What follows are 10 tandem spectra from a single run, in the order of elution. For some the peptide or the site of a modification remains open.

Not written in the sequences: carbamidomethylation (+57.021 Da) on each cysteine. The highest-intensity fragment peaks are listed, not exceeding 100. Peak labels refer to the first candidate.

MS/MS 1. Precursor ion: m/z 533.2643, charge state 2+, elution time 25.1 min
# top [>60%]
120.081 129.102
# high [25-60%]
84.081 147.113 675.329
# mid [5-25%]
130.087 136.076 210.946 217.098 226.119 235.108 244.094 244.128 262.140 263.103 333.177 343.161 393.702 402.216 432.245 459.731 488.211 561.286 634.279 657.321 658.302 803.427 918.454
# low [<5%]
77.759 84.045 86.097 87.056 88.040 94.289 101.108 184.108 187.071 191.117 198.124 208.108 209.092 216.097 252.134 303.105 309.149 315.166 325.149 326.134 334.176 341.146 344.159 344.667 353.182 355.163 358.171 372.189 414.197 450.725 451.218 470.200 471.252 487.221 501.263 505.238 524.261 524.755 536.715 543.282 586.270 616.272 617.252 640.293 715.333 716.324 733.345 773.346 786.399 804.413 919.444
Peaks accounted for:
147.113 → y1
262.140 → y2
333.177 → y3
432.245 → y4
561.286 → y5
675.329 → y6
803.427 → y7
402.216 → y7²⁺
918.454 → y8
459.731 → y8²⁺
263.103 → b2
505.238 → b4
634.279 → b5
733.345 → b6
129.102 → y1-H2O
130.087 → y1-NH3
244.128 → y2-H2O
315.166 → y3-H2O
543.282 → y5-H2O
657.321 → y6-H2O
658.302 → y6-NH3
450.725 → y8-H2O²⁺
488.211 → b4-NH3
616.272 → b5-H2O
617.252 → b5-NH3
715.333 → b6-H2O
716.324 → b6-NH3
358.171 → b6-H2O²⁺
235.108 → a2
524.261 → precursor-H2O²⁺
524.755 → precursor-NH3²⁺
187.071 → internal AD
216.097 → internal NE-CO
244.094 → internal NE
325.149 → internal NEV-H2O
343.161 → internal NEV
372.189 → internal KNE
414.197 → internal NEVA
471.252 → internal KNEV
487.221 → internal DKNE
84.045 → immonium E-H2O
84.081 → immonium K-NH3
87.056 → immonium N
88.040 → immonium D
101.108 → immonium K
120.081 → immonium F
334.176 → y3+i
344.159 → internal NEV+i
919.444 → y8+i
Putative IDs:
- FDKNEVADK (prob. 99%)

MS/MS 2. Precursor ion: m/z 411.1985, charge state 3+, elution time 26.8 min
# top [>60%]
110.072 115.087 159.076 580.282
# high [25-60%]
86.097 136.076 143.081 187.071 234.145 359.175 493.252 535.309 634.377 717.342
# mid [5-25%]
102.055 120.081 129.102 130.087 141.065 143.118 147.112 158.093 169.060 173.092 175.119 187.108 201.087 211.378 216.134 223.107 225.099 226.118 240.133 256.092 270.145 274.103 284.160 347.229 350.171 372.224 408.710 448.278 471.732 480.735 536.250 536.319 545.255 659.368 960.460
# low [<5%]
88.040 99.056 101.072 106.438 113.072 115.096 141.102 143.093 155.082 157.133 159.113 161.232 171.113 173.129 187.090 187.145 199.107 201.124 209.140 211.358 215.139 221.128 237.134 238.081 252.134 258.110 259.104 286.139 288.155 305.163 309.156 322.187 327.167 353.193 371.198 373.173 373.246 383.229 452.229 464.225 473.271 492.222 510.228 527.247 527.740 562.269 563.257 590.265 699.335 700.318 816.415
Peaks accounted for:
175.119 → y1
322.187 → y2
493.252 → y4
580.282 → y5
717.342 → y6
359.175 → y6²⁺
816.415 → y7
408.710 → y7²⁺
452.229 → y8²⁺
960.460 → y9
480.735 → y9²⁺
545.255 → y10²⁺
143.081 → b2
158.093 → y1-NH3
305.163 → y2-NH3
562.269 → y5-H2O
563.257 → y5-NH3
699.335 → y6-H2O
700.318 → y6-NH3
350.171 → y6-H2O²⁺
471.732 → y9-H2O²⁺
536.250 → y10-H2O²⁺
115.087 → a2
159.076 → internal EG-CO
159.113 → internal SV-CO
169.060 → internal EG-H2O
173.092 → internal AE-CO
187.071 → internal EG
187.108 → internal SV
201.087 → internal AE
209.140 → internal VH-CO
225.099 → internal HS
237.134 → internal VH
256.092 → internal EGS-H2O
258.110 → internal AEG
259.104 → internal SGN
274.103 → internal EGS
373.173 → internal EGSV
102.055 → immonium E
110.072 → immonium H
120.081 → immonium F
Putative IDs:
- AAEGSVHSGNFR (prob. 99%)

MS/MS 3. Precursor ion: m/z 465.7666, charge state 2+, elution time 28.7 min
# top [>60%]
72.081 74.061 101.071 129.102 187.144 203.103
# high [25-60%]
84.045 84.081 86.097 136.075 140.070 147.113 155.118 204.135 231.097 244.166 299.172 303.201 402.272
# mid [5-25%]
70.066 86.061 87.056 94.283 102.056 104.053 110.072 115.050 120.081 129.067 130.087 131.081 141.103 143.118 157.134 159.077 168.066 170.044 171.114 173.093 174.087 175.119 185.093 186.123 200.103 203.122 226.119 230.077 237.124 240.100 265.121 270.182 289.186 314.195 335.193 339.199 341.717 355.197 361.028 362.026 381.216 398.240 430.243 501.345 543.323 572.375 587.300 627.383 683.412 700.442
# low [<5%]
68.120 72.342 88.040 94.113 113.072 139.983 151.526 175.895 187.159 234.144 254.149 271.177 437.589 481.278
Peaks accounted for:
147.113 → y1
204.135 → y2
303.201 → y3
402.272 → y4
501.345 → y5
572.375 → y6
700.442 → y7
231.097 → b2
129.102 → y1-H2O
130.087 → y1-NH3
186.123 → y2-H2O
683.412 → y7-NH3
74.061 → a1
203.103 → a2
270.182 → internal AVV
299.172 → internal QAV
398.240 → internal QAVV
72.081 → immonium V
84.045 → immonium E-H2O
84.081 → immonium K-NH3
101.071 → immonium Q
102.056 → immonium E
Putative IDs:
- TEQAVVVGK (prob. 99%)

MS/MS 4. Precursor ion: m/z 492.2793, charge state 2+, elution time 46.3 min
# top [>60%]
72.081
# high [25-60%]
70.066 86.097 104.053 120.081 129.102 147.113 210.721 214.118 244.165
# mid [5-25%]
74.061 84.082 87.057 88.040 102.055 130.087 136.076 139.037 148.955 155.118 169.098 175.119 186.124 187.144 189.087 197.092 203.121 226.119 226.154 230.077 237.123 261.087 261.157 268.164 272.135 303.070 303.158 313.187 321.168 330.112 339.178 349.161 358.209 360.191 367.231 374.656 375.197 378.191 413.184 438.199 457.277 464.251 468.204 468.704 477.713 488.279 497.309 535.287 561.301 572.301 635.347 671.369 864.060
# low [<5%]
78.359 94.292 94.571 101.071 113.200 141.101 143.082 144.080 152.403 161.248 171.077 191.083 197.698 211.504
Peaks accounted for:
147.113 → y1
244.165 → y2
358.209 → y3
457.277 → y4
572.301 → y5
671.369 → y6
214.118 → b2
313.187 → b3
129.102 → y1-H2O
130.087 → y1-NH3
226.154 → y2-H2O
197.092 → b2-NH3
186.124 → a2
70.066 → immonium P
72.081 → immonium V
84.082 → immonium K-NH3
87.057 → immonium N
88.040 → immonium D
Putative IDs:
- VNVVDVNPK (prob. 98%)

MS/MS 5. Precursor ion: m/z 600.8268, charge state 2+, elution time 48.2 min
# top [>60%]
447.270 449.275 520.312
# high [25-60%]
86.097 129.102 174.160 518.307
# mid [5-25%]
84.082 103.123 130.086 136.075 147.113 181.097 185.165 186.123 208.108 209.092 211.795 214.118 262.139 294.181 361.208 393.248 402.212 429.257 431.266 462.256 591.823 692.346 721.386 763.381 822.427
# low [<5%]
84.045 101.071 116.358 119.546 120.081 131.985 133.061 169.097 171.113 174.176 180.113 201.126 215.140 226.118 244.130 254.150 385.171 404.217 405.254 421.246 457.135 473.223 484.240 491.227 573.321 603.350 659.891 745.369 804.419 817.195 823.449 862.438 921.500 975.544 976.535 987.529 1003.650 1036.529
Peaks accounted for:
147.113 → y1
262.139 → y2
361.208 → y3
462.256 → y4
692.346 → y6
763.381 → y7
975.544 → y9
226.118 → b2
129.102 → y1-H2O
130.086 → y1-NH3
244.130 → y2-H2O
745.369 → y7-H2O
208.108 → b2-H2O
209.092 → b2-NH3
421.246 → b4-NH3
721.386 → b7-H2O
822.427 → b8-H2O
921.500 → b9-H2O
1036.529 → b10-H2O
101.071 → a1
591.823 → precursor-H2O²⁺
84.045 → immonium E-H2O
84.082 → immonium K-NH3
86.097 → immonium L/I
976.535 → y9+i
Putative IDs:
- QPLVATETVDK (prob. 98%)

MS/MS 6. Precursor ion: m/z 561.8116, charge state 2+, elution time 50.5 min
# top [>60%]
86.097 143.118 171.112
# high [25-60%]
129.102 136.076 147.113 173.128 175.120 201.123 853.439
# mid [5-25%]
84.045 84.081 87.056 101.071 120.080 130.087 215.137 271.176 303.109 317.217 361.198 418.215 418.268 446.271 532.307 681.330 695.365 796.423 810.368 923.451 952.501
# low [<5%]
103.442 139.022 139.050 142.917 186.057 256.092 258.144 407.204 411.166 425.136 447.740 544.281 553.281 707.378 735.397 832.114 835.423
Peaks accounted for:
147.113 → y1
317.217 → y3
418.268 → y4
532.307 → y5
695.365 → y6
796.423 → y7
853.439 → y8
952.501 → y9
171.112 → b2
129.102 → y1-H2O
130.087 → y1-NH3
258.144 → y5-NH3²⁺
835.423 → y8-H2O
418.215 → y8-H2O²⁺
143.118 → a2
84.081 → immonium K-NH3
86.097 → immonium L/I
87.056 → immonium N
136.076 → immonium Y
Putative IDs:
- AVVGTYNTGIK (prob. 99%)

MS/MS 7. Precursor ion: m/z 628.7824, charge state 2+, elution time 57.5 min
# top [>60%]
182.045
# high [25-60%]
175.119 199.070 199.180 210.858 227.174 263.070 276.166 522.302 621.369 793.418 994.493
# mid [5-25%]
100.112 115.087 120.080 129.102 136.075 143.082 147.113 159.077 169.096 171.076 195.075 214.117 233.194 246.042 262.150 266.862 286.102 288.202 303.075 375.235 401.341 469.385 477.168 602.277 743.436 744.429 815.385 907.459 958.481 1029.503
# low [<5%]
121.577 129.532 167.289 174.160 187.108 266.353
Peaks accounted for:
175.119 → y1
262.150 → y2
375.235 → y3
522.302 → y4
621.369 → y5
793.418 → y7
907.459 → y8
994.493 → y9
263.070 → b2
199.070 → b2-CH4SO
286.102 → b3-CH4SO
120.080 → immonium F
Putative IDs:
- DM(ox)SNGDVFLSR (prob. 99%)

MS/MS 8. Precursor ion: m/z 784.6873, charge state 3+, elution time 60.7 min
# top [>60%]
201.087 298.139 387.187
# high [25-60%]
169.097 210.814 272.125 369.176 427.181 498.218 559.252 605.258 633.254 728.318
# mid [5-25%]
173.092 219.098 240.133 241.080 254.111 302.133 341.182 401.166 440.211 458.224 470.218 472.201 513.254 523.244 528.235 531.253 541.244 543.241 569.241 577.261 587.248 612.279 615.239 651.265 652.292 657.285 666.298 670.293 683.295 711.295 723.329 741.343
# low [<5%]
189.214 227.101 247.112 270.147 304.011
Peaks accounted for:
219.098 → y2
387.187 → y4
458.224 → y5
201.087 → b2
272.125 → b3
401.166 → b4
472.201 → b5
543.241 → b6
657.285 → b7
728.318 → b8
369.176 → y4-H2O
440.211 → y5-H2O
741.343 → y8-H2O
254.111 → b3-H2O
711.295 → b8-NH3
173.092 → a2
169.097 → internal AP
240.133 → internal APA
298.139 → internal PAE
302.133 → internal EAT
427.181 → internal PAEE
498.218 → internal PAEEA
Putative IDs:
- AEAEAANAPAEEAPAAEATEAPAEA (prob. 90%)

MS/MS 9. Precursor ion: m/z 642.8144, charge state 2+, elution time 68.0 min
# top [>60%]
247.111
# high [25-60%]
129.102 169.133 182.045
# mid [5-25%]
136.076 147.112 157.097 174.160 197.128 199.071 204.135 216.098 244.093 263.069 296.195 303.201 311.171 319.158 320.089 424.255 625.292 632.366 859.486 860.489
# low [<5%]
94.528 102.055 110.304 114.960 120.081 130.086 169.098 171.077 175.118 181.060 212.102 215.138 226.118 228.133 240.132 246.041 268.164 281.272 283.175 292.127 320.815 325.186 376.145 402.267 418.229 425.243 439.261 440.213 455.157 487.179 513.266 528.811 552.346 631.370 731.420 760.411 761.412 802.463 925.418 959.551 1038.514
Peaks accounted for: no assignments
Putative IDs: no peptide assigned

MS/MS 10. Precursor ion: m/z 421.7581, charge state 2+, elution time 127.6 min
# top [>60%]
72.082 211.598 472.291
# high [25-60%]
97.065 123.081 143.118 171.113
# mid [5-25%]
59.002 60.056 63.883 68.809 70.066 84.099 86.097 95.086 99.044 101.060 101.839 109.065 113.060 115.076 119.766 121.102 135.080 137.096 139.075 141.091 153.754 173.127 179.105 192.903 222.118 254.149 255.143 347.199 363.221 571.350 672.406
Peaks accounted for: no assignments
Putative IDs: no confident match

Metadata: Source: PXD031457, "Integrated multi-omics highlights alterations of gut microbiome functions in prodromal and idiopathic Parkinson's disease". Multi-omics study (metagenomics, metatranscriptomics, metabolomics and metaproteomics) of fecal microbiomes from people with Parkinson's disease, people with idiopathic REM sleep behaviour disorder (a prodrome of Parkinson's disease) and healthy controls. These runs are label-free metaproteomics of stool samples, aimed at functional differences of the gut microbiome between the groups. Sample details: organism: human gut metagenome; material: feces. The protease used was trypsin. Instrument used: Q Exactive HF.